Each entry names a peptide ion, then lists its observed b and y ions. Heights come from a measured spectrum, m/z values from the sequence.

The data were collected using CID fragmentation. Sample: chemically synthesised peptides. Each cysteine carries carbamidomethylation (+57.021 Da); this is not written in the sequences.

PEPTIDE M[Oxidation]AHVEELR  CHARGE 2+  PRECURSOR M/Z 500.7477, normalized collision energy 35
175.119 5 y1
219.080 3 b2
228.107 1 b4(2+)
288.203 64 y2
323.182 1 y5(2+)
356.139 10 b3
357.150 3 b6(2+)
391.711 100 y6(2+)
413.692 1 b7(2+)
417.246 9 y3
427.230 11 y7(2+)
455.207 16 b4
546.288 31 y4
584.250 6 b5
645.357 47 y5
713.292 48 b6
782.416 19 y6
826.376 5 b7
853.453 3 y7

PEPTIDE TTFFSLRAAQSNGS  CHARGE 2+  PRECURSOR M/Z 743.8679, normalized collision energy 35
277.114 1 y3
350.171 8 b3
364.146 6 y4
427.232 3 b7(2+)
452.236 2 y9(2+)
492.205 11 y5
497.239 6 b4
498.269 3 b9(2+)
562.298 6 b10(2+)
563.242 5 y6
569.286 4 y11(2+)
584.271 6 b5
605.814 5 b11(2+)
634.279 17 y7
642.820 24 y12(2+)
662.836 100 b12(2+)
691.347 49 b13(2+)
693.344 2 y13(2+)
697.356 10 b6
790.380 7 y8
853.457 16 b7
903.464 4 y9
924.494 10 b8
990.496 6 y10
995.531 36 b9
1123.589 42 b10
1137.565 9 y11
1210.621 7 b11
1284.633 3 y12
1324.664 1 b12
1381.686 1 b13

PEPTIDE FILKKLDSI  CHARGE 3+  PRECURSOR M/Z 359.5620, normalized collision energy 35
132.102 3 y1
219.134 2 y2
251.673 1 b4(2+)
261.160 18 b2
288.174 1 y5(2+)
315.721 13 b5(2+)
334.161 1 y3
352.221 1 y6(2+)
372.263 1 b6(2+)
374.244 1 b3
408.763 100 y7(2+)
429.776 7 b7(2+)
447.245 1 y4
465.305 35 y8(2+)
473.292 17 b8(2+)
502.339 1 b4
575.340 2 y5
630.434 1 b5
703.435 1 y6
743.518 1 b6
816.519 1 y7
858.545 1 b7

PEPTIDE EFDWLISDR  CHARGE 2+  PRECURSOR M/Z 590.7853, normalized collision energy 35
175.119 4 y1
245.635 2 y4(2+)
277.118 2 b2
290.146 12 y2
302.177 3 y5(2+)
377.178 100 y3
392.145 3 b3
395.216 3 y6(2+)
452.730 5 y7(2+)
490.262 95 y4
526.264 3 y8(2+)
578.225 17 b4
603.346 69 y5
691.309 15 b5
789.425 15 y6
804.393 15 b6
891.425 5 b7
904.452 18 y7
1006.452 3 b8
1051.521 1 y8

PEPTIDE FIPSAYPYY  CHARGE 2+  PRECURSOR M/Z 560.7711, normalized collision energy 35
182.081 37 y1
261.160 22 b2
345.145 4 y2
358.213 4 b3
442.197 87 y3
445.245 5 b4
516.282 49 b5
605.261 40 y4
676.298 4 y5
679.345 100 b6
763.330 2 y6
776.398 5 b7
860.383 42 y7
939.461 61 b8

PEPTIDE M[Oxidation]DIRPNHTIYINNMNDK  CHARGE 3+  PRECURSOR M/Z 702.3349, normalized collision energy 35
254.115 1 y4(2+)
262.140 2 y2
263.070 3 b2
311.137 1 y5(2+)
315.157 2 b5(2+)
368.158 1 y6(2+)
372.179 1 b6(2+)
376.154 5 b3
376.183 5 y3
440.708 16 b7(2+)
491.232 64 b8(2+)
506.232 8 y8(2+)
507.223 10 y4
532.255 3 b4
547.774 26 b9(2+)
562.774 2 y9(2+)
613.298 4 y10(2+)
621.266 18 y5
629.306 46 b10(2+)
629.308 46 b5
685.848 32 b11(2+)
735.309 31 y6
738.849 1 y12(2+)
742.869 18 b12(2+)
743.350 18 b6
787.375 3 y13(2+)
799.891 11 b13(2+)
848.393 40 y7
865.411 14 b14(2+)
865.426 14 y14(2+)
880.409 13 b7
921.968 21 y15(2+)
922.433 21 b15(2+)
979.946 25 b16(2+)
981.457 6 b8
1011.456 100 y8
1094.541 2 b9
1124.541 35 y9
1225.588 8 y10
1257.604 2 b10
1370.688 1 b11

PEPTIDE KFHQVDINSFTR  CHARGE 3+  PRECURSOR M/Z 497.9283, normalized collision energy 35
175.119 3 y1
207.118 2 b3(2+)
212.121 1 y3(2+)
255.637 2 y4(2+)
271.148 7 b4(2+)
276.167 16 y2
276.171 16 b2
312.659 11 y5(2+)
320.682 27 b5(2+)
378.195 60 b6(2+)
413.230 20 b3
423.235 34 y3
426.714 8 y7(2+)
434.737 92 b7(2+)
476.248 6 y8(2+)
491.759 74 b8(2+)
510.267 68 y4
535.275 20 b9(2+)
540.278 6 y9(2+)
541.288 11 b4
608.807 14 y10(2+)
608.809 14 b10(2+)
624.310 100 y5
640.357 8 b5
659.333 1 b11(2+)
682.341 18 y11(2+)
737.394 36 y6
755.383 22 b6
852.421 29 y7
868.468 10 b7
951.489 4 y8
982.510 1 b8
1069.542 1 b9
1079.548 1 y9

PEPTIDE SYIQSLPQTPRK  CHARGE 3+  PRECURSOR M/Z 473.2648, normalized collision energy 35
147.113 1 y1
152.111 1 y2(2+)
251.103 14 b2
251.161 14 y4(2+)
303.214 1 y2
315.190 1 y5(2+)
364.187 10 b3
400.267 1 y3
420.259 4 y7(2+)
463.775 11 y8(2+)
492.245 1 b4
501.314 1 y4
527.804 40 y9(2+)
579.277 1 b5
584.346 100 y10(2+)
629.373 1 y5
665.878 1 y11(2+)
692.361 1 b6
726.426 1 y6
789.414 1 b7
839.510 1 y7
926.542 1 y8
1018.520 1 b9
1115.573 1 b10

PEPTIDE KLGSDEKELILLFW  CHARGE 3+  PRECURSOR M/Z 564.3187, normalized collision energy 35
205.097 48 y1
242.186 1 b2
251.137 1 b5(2+)
299.208 1 b3
315.658 1 b6(2+)
352.166 100 y2
379.706 1 b7(2+)
386.240 1 b4
444.227 2 b8(2+)
465.250 21 y3
500.769 17 b9(2+)
501.267 11 b5
531.323 1 y8(2+)
557.311 9 b10(2+)
578.334 33 y4
595.845 1 y9(2+)
613.853 60 b11(2+)
630.309 8 b6
653.358 1 y10(2+)
691.418 7 y5
725.385 1 y12(2+)
758.404 2 b7
781.927 2 y13(2+)
804.502 1 y6
887.447 1 b8
933.544 1 y7
1000.531 1 b9
1113.615 1 b10
1190.682 1 y9
1226.699 1 b11
1305.709 1 y10

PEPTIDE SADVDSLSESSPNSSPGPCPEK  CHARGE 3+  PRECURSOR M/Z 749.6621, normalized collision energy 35
267.123 1 y4(2+)
274.103 22 b3
344.160 1 y6(2+)
373.172 17 b4
373.208 17 y3
392.687 27 y7(2+)
436.203 3 y8(2+)
479.719 4 y9(2+)
488.199 16 b5
533.239 3 y4
575.231 8 b6
585.266 13 y11(2+)
628.782 10 y12(2+)
630.292 8 y5
672.298 9 y13(2+)
687.313 11 y6
688.315 29 b7
736.820 3 y14(2+)
775.347 6 b8
784.366 52 y7
871.398 18 y8
880.394 26 y17(2+)
904.389 15 b9
937.907 100 y18(2+)
958.430 7 y9
987.441 41 y19(2+)
991.421 5 b10
1072.473 4 y10
1078.453 4 b11
1169.526 1 y11
1175.506 3 b12
1289.549 1 b13
1376.581 1 b14
1759.780 1 y17

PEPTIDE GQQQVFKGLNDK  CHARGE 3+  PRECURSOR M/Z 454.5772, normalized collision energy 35
147.113 1 y1
186.087 11 b2
245.137 1 y4(2+)
262.140 1 y2
273.648 1 y5(2+)
314.146 2 b3
337.695 5 y6(2+)
376.183 1 y3
408.722 1 b7(2+)
411.229 7 y7(2+)
437.233 3 b8(2+)
442.204 1 b4
460.764 2 y8(2+)
489.267 1 y4
493.775 1 b9(2+)
524.793 9 y9(2+)
541.273 2 b5
546.288 6 y5
550.796 1 b10(2+)
588.822 100 y10(2+)
608.309 2 b11(2+)
652.852 1 y11(2+)
674.383 1 y6
688.341 2 b6
816.436 1 b7
821.452 1 y7
920.520 1 y8
986.542 1 b9
1048.579 1 y9

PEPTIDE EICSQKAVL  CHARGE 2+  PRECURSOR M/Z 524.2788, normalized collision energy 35
231.170 13 y2
243.134 4 b2
302.207 1 y3
373.679 1 b6(2+)
403.165 14 b3
403.215 14 y7(2+)
409.197 21 b7(2+)
430.302 9 y4
458.731 100 b8(2+)
490.197 1 b4
558.361 4 y5
618.255 3 b5
645.393 12 y6
746.350 3 b6
805.424 17 y7
817.387 29 b7
916.456 33 b8

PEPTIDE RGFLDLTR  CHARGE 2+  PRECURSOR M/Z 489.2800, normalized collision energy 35
175.119 13 y1
214.130 1 b2
237.645 1 b4(2+)
276.167 1 y2
295.158 1 b5(2+)
309.184 1 y5(2+)
351.700 1 b6(2+)
361.198 2 b3
389.251 93 y3
402.224 3 b7(2+)
411.229 1 y7(2+)
474.282 5 b4
504.278 4 y4
589.309 100 b5
617.362 3 y5
702.393 13 b6
764.430 4 y6
803.441 15 b7
821.452 15 y7

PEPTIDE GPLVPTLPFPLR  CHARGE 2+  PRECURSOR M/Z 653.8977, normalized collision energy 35
268.166 8 b3
288.203 1 y2
367.234 25 b4
385.256 1 y3
422.258 1 y7(2+)
464.287 1 b5
470.784 6 y8(2+)
520.319 5 y9(2+)
532.324 1 y4
565.334 1 b6
576.861 1 y10(2+)
625.387 2 y11(2+)
629.377 12 y5
678.419 8 b7
742.461 2 y6
775.471 1 b8
843.509 2 y7
922.540 3 b9
940.561 100 y8
1019.592 1 b10
1039.630 3 y9
1132.677 1 b11
1152.714 1 y10
1249.767 1 y11